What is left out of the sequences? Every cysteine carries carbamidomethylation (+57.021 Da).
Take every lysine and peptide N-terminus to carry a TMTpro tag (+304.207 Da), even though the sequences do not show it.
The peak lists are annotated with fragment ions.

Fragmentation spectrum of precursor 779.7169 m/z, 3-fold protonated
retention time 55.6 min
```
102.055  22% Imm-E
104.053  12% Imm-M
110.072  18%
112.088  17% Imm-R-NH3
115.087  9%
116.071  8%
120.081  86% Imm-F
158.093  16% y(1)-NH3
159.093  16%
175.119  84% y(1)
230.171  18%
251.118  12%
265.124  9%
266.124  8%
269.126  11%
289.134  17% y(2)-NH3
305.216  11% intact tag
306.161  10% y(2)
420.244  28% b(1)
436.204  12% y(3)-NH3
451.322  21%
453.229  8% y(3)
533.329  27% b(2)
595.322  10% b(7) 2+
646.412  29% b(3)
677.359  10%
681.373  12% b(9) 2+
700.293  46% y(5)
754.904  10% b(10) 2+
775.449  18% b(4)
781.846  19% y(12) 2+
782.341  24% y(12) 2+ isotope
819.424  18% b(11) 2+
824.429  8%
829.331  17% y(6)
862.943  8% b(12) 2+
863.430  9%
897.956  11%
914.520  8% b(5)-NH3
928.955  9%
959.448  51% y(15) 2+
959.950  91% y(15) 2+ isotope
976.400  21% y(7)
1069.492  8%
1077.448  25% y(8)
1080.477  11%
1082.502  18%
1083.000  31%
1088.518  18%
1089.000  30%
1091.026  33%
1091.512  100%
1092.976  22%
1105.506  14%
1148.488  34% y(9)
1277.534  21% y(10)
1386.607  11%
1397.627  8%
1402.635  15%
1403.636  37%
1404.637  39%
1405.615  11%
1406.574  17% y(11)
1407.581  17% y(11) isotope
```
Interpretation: DLLEREEATFESCFMR (99%)
Modified residues: only the fixed ones
Formula: C94[13C]7H158N24[15N]2O33S2
Monoisotopic mass: 2336.1102 Da
Explained intensity: 59%
Bond coverage: 15 of 15
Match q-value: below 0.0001
Source protein: Synaptotagmin-12 (Syt12, Q920N7)
Residues: 178-193

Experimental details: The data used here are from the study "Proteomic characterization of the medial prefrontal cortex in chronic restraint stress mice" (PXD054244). The sample material stems from Mus musculus. Sample conditions: material: medial prefrontal cortex. Digestion enzyme: trypsin. The instrument was Orbitrap Fusion Lumos.